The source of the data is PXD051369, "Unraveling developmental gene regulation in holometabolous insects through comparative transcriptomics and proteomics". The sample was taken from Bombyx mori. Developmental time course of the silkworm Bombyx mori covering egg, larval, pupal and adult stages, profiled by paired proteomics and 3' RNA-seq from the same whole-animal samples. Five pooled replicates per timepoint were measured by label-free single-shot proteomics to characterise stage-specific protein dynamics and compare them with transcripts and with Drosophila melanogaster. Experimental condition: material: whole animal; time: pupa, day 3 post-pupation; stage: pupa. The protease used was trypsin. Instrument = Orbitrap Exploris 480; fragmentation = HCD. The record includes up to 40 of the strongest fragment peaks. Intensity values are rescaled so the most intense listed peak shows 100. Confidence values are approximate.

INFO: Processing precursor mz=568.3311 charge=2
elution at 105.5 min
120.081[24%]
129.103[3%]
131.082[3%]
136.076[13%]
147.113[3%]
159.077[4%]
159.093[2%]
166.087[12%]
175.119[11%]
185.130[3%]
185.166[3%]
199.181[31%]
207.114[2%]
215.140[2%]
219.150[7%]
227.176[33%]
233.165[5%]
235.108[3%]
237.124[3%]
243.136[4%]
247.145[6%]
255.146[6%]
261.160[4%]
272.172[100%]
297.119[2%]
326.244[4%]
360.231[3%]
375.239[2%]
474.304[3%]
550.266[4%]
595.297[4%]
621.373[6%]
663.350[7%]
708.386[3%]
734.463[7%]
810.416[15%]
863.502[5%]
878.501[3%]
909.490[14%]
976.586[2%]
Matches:
1. LLVFLYDPR [0.99]
Calculated monoisotopic mass: 1134.6437 Da
Bond coverage: 6 of 8
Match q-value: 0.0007
Annotation: F immonium = 120.081, Y immonium = 136.076, y1 = 175.119, a2 = 199.181, internal VF-CO = 219.150, b2 = 227.176, internal FL-CO = 233.165, internal VF = 247.145, y2-NH3 = 255.146, internal FL = 261.160, y2 = 272.172, b3 = 326.244, internal LVF = 360.231, y4 = 550.266, y5 = 663.350, y6 = 810.416, y7 = 909.490